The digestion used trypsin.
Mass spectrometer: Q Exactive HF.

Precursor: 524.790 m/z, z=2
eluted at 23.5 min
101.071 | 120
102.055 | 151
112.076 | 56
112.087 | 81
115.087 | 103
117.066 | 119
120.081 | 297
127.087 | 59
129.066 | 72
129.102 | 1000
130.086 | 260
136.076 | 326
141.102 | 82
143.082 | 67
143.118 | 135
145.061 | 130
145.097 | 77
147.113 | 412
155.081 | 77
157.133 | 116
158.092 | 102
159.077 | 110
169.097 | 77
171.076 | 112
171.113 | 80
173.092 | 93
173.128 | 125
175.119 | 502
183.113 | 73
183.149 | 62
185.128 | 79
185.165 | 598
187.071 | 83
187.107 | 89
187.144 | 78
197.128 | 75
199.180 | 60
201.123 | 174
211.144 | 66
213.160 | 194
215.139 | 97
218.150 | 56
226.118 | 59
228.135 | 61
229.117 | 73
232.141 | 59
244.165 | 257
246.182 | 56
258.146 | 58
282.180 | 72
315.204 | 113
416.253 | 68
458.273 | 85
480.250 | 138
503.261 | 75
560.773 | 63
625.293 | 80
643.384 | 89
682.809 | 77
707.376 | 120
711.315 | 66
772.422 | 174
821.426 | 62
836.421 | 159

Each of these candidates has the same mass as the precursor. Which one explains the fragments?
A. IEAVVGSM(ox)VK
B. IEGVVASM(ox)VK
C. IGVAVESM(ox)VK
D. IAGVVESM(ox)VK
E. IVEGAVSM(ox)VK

E = IVEGAVSM(ox)VK. Matched fragment ions of the b and y series: 3 for A, 3 for B, 4 for C, 4 for D and 6 for E.

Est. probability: 0.98
Fragment ions: y1 (147.113) | y2 (246.182) | y4 (480.250) | y7 (707.376) | y8 (836.421) | b2 (213.160) | y1-H2O (129.102) | y1-NH3 (130.086) | y4-CH4SO (416.253) | y8-CH4SO (772.422) | a2 (185.165) | internal GAV (228.135) | internal AVS (258.146) | immonium E (102.055)